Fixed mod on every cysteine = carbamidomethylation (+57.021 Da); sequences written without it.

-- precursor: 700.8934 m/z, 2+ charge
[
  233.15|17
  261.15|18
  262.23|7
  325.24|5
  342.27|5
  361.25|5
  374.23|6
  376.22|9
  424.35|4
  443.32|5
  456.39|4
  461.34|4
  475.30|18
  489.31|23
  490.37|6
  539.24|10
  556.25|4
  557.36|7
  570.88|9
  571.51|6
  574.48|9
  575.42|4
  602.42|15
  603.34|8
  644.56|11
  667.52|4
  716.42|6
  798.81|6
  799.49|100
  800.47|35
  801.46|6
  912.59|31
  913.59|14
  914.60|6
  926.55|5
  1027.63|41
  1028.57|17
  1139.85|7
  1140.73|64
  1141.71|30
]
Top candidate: IFLDINPLNVDK
Estimated probability: 99%
Modifications: none | Error: +0.8 ppm | Share of listed intensity explained: 86% | Bonds covered: 9 of 11 | Protein: Uncharacterized protein (mhp173, Q601M9) | Organism: Mesomycoplasma hyopneumoniae | Measured neutral mass: 1399.772 Da | Order not fixed by the main ion series: P7-L8, D11-K12
Ion assignments: y2 262.23; y3 361.25; y4 475.30; y7 799.49; y8 912.59; y9 1027.63; y10 1140.73; y10^2 570.88; y11^2 644.56; b2 261.15; b3 374.23; b4 489.31; b5 602.42; b6 716.42; b8 926.55; b10 1139.85; y6-H2O 667.52; a2 233.15; a4 461.34; a5 574.48; b4+i 490.37; b5+i 603.34; y7+i 800.47; y8+i 913.59; y9+i 1028.57; y10+i 1141.71

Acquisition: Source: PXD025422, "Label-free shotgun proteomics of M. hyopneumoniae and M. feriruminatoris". The study's record names Mesomycoplasma hyopneumoniae 232 and Mycoplasma feriruminatoris. The sample: strain: 232; material: cells; medium: Hayflick medium without glucose with 0.5% sodium pyruvate; time: 48 h growth. Proteins were subjected to digestion with trypsin. The fragmentation method was CID, and the measurements were made on LTQ Orbitrap Velos. The fragment scans are low resolution (about ±0.5 m/z).